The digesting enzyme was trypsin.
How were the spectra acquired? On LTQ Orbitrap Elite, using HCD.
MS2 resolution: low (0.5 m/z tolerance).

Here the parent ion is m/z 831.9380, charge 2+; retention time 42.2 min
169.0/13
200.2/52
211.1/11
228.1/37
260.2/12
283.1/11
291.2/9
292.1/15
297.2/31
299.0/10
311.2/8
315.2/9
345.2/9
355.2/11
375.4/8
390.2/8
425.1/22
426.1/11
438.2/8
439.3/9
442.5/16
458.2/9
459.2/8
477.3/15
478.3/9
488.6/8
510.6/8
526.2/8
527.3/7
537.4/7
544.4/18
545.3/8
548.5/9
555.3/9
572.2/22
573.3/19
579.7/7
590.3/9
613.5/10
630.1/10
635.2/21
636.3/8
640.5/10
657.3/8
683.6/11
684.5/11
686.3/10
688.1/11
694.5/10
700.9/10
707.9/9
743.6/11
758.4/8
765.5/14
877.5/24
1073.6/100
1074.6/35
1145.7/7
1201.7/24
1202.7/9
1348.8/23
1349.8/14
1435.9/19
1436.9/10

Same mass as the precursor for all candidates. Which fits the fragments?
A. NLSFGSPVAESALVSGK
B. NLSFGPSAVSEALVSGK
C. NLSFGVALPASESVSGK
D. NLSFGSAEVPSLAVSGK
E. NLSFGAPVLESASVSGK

Candidate E.

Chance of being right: 99%
Assigned peaks:
a2	200.2
b2-NH3	211.1
b2	228.1
y3	291.2
b3-H2O	297.2
b3	315.2
y4	390.2
y9^2	439.3
y5	477.3
y11^2	537.4
y6	548.5
b6-H2O	572.2
b6	590.3
y7	635.2
y7+i	636.3
a8	758.4
y9	877.5
y11	1073.6
y11+i	1074.6
y13	1201.7
y13+i	1202.7
y14	1348.8
y14+i	1349.8
y15	1435.9
y15+i	1436.9